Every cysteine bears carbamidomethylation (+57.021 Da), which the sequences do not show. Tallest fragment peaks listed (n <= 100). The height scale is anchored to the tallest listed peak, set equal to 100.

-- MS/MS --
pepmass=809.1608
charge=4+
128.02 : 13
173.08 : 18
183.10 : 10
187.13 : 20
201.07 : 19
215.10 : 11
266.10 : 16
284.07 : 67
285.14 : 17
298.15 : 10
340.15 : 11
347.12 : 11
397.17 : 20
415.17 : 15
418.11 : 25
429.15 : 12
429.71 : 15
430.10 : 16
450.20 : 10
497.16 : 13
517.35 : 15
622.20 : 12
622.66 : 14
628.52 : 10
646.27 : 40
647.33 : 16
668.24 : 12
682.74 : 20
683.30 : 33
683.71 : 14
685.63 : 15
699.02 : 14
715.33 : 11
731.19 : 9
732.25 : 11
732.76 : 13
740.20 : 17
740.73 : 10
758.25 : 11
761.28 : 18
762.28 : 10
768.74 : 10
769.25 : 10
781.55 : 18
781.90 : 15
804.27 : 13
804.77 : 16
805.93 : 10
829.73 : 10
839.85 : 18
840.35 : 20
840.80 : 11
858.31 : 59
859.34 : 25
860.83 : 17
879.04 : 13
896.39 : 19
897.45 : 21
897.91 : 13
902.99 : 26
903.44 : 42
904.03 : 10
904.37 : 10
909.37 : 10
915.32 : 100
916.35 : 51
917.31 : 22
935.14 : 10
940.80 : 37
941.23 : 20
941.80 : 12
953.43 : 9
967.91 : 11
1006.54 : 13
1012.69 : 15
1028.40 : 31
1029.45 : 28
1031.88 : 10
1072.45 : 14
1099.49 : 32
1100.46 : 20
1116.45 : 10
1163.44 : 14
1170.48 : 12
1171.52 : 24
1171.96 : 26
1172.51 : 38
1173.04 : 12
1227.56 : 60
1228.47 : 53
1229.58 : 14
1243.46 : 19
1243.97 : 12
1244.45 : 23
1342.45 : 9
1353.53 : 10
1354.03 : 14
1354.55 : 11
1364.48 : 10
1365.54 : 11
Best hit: VTTIIGYGSPNKADTHDVHGAALGPDEVAATR (confident)
Elemental formula: C139H221N41O48; Precursor error: +0.9 ppm; Explained intensity: 44%; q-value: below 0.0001; Observed mass: 3232.614 Da; Residues whose order the peaks leave open: V1-T2, T3-I4, G6-Y7, G8-S9, P10-D14, T15-D17, A30-R32
What each peak is:
915.32 → y9
284.07 → b3-H2O
1227.56 → y13
858.31 → y8
1228.47 → y13 13C
916.35 → y9 13C
646.27 → y6
940.80 → y28+++
1099.49 → y11
1028.40 → y10
1171.96 → y23++
418.11 → y4
859.34 → y8 13C
840.35 → y8-H2O
1100.46 → y11 13C
397.17 → b4-H2O
201.07 → b2
1243.46 → y25++
761.28 → y7
647.33 → y6 13C
517.35 → y5
415.17 → b4
1354.03 → y27++
1170.48 → y12
732.25 → y15++
347.12 → y3
909.37 → y18++
762.28 → y7 13C
1364.48 → y14

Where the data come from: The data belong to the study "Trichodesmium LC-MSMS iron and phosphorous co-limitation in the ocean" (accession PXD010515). Sample organism: Trichodesmium erythraeum IMS101. Recorded for this sample: strain: IMS101. The protease used was trypsin. Note that the instrument was Orbitrap Fusion. Low-resolution MS/MS; allow 0.5 m/z on fragment masses.